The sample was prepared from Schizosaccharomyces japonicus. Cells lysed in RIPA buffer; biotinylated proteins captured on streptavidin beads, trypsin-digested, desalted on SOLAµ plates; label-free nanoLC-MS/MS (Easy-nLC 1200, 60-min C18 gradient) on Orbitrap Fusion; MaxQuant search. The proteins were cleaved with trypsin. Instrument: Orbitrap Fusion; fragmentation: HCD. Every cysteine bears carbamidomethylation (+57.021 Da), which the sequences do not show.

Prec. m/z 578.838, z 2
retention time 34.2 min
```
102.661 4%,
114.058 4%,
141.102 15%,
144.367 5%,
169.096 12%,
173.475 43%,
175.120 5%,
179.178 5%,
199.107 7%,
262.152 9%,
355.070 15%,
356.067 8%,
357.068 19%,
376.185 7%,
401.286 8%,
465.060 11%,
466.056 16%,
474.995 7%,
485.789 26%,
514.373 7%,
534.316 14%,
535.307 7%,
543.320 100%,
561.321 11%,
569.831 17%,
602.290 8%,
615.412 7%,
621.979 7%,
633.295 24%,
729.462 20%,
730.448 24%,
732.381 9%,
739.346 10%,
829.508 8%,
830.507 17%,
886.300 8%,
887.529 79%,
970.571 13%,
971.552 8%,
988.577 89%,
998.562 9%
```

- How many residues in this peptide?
  The peptide is 11 residues long.

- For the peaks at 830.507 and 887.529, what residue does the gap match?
  The spacing comes out at 57.022. That corresponds to glycine (G), residue mass 57.021.

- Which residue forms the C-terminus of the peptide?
  It is arginine (R).

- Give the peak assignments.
  175.120 (y1 +R) | 401.286 (y3 +LL) | 514.373 (y4 +L) | 615.412 (y5 +T) | 729.462 (y6 +N) | 830.507 (y7 +T) | 887.529 (y8 +G) | 988.577 (y9 +T) | 543.320 (y10(2+) +P) | 169.096 (b2 +AP) | 970.571 (y9-18) | 971.552 (y9-17) | 485.789 (y9-18(2+)) | 534.316 (y10-18(2+)) | 141.102 (a2) | 569.831 (precursor-18(2+)) | 199.107 (int(PT))

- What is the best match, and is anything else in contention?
  * APTGTNTLLLR (very strong)

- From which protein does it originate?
  60S ribosomal protein L18 (rpl18b, B6K3Y8), residues 132 to 142.

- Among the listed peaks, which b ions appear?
  b2.

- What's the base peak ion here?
  m/z: 543.320 | Ion: y10(2+) | Description: the last 10 residues (PTGTNTLLLR), charge 2+

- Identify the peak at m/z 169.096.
  Ion: b2. m/z: 169.096. Corresponds to the first 2 residues (AP), charge 1+.